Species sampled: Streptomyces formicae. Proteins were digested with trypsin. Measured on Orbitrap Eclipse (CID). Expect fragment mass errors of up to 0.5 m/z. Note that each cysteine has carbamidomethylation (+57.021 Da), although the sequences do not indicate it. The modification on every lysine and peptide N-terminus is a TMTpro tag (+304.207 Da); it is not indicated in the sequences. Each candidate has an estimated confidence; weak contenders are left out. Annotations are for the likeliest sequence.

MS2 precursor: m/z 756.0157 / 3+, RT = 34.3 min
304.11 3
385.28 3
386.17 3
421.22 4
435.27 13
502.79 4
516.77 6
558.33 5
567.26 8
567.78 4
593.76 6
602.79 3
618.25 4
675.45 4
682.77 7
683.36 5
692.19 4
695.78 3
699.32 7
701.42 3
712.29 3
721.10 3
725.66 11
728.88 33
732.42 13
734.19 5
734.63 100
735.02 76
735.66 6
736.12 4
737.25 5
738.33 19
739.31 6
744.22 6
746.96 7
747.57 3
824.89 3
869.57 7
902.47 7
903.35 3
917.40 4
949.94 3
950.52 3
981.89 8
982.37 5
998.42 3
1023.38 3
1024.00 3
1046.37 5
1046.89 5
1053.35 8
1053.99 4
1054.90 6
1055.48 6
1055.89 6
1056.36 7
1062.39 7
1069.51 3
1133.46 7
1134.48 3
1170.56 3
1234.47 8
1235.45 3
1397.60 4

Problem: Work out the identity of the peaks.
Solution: 304.11 y2; 618.25 y5; 902.47 y7; 1062.39 y8; 1133.46 y9; 1234.47 y10; 1397.60 y11; 699.32 y11^2+; 675.45 b4; 732.42 b5; 869.57 b6; 435.27 b6^2+; 516.77 b7^2+; 602.79 b9^2+; 824.89 b12^2+; 981.89 b15^2+; 903.35 y7 iso1; 1134.48 y9 iso1; 1235.45 y10 iso1

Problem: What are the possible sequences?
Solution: EVAAGHYTACHM[Oxidation]GQEER 99%

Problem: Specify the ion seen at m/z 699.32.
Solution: It is y11^2+ at m/z 699.32: the last 11 residues (YTACHMGQEER), charge 2+.